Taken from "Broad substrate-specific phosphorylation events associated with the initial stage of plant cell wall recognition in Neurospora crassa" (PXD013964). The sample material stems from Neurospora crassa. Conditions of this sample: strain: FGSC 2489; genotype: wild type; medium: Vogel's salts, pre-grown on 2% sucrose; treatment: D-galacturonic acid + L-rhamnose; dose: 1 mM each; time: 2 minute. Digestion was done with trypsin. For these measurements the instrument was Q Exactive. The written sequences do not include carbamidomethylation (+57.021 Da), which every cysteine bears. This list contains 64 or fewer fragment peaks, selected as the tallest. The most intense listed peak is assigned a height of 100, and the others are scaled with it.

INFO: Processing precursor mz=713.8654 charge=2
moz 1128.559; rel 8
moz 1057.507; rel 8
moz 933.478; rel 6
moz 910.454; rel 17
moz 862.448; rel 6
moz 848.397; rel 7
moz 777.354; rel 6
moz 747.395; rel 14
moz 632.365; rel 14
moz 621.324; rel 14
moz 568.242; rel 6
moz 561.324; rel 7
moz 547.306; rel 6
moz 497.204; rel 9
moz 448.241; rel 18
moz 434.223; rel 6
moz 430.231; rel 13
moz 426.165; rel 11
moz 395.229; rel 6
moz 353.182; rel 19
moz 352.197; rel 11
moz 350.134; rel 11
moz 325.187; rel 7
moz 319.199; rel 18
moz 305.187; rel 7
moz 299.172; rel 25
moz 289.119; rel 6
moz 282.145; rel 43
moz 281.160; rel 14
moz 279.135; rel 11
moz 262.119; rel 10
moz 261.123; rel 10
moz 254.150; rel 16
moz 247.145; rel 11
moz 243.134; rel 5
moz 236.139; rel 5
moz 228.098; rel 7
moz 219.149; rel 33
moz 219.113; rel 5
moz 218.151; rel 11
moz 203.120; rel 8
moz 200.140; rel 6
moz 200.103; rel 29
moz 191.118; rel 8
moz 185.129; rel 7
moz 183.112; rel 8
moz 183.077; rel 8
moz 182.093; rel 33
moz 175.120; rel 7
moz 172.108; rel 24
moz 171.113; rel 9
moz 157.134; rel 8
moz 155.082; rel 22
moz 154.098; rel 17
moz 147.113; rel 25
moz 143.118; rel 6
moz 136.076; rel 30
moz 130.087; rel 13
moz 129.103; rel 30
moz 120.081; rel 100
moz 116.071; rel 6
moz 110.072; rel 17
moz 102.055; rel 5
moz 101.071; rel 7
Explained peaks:
m/z 147.113: y1
m/z 218.151: y2
m/z 319.199: y3
m/z 448.241: y4
m/z 561.324: y5
m/z 632.365: y6
m/z 747.395: y7
m/z 910.454: y8
m/z 1128.559: y10
m/z 200.103: b2
m/z 299.172: b3
m/z 129.103: y1-18
m/z 130.087: y1-17
m/z 200.140: y2-18
m/z 430.231: y4-18
m/z 182.093: b2-18
m/z 183.077: b2-17
m/z 281.160: b3-18
m/z 282.145: b3-17
m/z 352.197: b4-18
m/z 353.182: b4-17
m/z 777.354: b7-18
m/z 848.397: b8-18
m/z 101.071: a1
m/z 172.108: a2
m/z 143.118: AV-28 internal
m/z 157.134: AI-28 internal
m/z 171.113: AV internal
m/z 185.129: AI internal
m/z 191.118: AF-28 internal
m/z 219.113: AF internal
m/z 243.134: IE internal
m/z 350.134: YDA internal
m/z 426.165: FYD internal
m/z 497.204: AFYD internal
m/z 102.055: immonium E
m/z 120.081: immonium F
m/z 136.076: immonium Y
Putative IDs:
1) QAVAFYDAIETAK (prob. 99%)
PTMs: none | Elemental formula: C65H99N15O21 | Calculated monoisotopic mass: 1425.7140 Da | Mass error: +1.6 ppm | Matched intensity: 70% | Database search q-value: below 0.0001 | Observed mass: 1425.716 Da | Order taken from the database: Q1-A2, A4-F5